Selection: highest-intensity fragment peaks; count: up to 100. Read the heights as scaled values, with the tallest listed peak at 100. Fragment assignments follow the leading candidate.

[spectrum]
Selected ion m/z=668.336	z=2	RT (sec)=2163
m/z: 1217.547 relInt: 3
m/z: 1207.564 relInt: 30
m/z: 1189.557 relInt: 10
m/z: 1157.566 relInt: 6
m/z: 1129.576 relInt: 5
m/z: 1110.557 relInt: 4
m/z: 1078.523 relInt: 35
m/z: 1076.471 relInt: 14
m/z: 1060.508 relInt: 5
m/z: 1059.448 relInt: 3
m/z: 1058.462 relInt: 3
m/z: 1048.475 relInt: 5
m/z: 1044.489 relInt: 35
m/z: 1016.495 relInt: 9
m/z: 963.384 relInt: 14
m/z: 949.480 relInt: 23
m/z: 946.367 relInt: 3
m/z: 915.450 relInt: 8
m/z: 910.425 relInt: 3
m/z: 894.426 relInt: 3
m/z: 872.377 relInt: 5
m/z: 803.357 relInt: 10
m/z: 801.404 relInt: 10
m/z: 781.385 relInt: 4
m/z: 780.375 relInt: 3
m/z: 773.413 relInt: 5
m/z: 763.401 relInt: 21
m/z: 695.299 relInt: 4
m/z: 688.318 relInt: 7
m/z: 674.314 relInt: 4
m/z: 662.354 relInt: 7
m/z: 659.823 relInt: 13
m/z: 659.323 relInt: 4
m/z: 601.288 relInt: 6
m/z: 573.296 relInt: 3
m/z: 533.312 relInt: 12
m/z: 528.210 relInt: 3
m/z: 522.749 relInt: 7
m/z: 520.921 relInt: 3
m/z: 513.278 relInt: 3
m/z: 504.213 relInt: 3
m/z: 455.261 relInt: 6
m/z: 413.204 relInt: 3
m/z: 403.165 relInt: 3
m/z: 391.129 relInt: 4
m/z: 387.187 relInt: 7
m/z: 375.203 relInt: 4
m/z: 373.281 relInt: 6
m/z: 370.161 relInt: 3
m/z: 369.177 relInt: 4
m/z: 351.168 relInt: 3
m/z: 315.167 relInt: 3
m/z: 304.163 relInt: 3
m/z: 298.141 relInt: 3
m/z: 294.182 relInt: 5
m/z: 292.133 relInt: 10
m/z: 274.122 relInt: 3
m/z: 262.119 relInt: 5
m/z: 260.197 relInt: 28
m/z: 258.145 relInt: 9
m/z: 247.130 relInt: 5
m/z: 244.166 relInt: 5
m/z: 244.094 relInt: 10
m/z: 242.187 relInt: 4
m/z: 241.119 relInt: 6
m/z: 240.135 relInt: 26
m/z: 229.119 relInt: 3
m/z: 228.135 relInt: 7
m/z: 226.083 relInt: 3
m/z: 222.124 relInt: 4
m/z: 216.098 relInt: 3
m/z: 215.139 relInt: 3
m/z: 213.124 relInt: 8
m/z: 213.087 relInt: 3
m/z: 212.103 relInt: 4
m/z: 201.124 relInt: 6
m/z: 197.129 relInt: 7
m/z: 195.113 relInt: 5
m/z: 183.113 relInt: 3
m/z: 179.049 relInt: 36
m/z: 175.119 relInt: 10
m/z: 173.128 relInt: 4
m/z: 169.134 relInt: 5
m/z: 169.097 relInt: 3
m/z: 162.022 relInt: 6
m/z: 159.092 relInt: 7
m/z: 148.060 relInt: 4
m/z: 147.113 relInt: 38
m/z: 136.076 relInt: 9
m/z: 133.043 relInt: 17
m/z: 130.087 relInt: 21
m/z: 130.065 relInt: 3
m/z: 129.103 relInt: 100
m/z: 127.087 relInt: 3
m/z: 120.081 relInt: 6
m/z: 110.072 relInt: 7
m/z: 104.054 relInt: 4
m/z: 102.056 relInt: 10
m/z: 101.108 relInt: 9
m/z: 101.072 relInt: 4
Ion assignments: 147.113 (y(1) +K); 260.197 (y(2) +L); 373.281 (y(3) +I); 533.312 (y(4) +C(cam)); 662.354 (y(5) +E); 763.401 (y(6) +T); 949.480 (y(7) +W); 1078.523 (y(8) +E); 1207.564 (y(9) +E); 258.145 (b(2) +KE); 387.187 (b(3) +E); 674.314 (b(5) +WT); 803.357 (b(6) +E); 963.384 (b(7) +C(cam)); 1076.471 (b(8) +I); 1189.557 (b(9) +L); 129.103 (y(1)-H2O); 130.087 (y(1)-NH3); 242.187 (y(2)-H2O); 1060.508 (y(8)-H2O); 240.135 (b(2)-H2O); 241.119 (b(2)-NH3); 369.177 (b(3)-H2O); 370.161 (b(3)-NH3); 946.367 (b(7)-NH3); 1058.462 (b(8)-H2O); 1059.448 (b(8)-NH3); 101.108 (a(1)); 1048.475 (a(8)); 659.323 (prec-H2O++); 659.823 (prec-NH3++); 274.122 (internal C(cam)I); 391.129 (internal TEC(cam)); 403.165 (internal EC(cam)I); 504.213 (internal TEC(cam)I); 102.056 (Imm-E); 133.043 (Imm-C(cam)); 159.092 (Imm-W)
Assignment: KEEWTEC(cam)ILK
Chance of being right: 99%
Elemental formula: C59H94N14O19S; From protein: Hemicentin-1-like (LOC116297261, A0A6P8I0R0); Position in protein: 119-128; Observed mass: 1334.657 Da; Residues the ladder does not order: none

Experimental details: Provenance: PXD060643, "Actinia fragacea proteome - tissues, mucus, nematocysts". The sample comes from Actinia fragacea. Sample conditions: extract: SDT buffer protein extract, trypsin digest. enzyme=trypsin. Instrument: Q Exactive HF (fragmentation by HCD).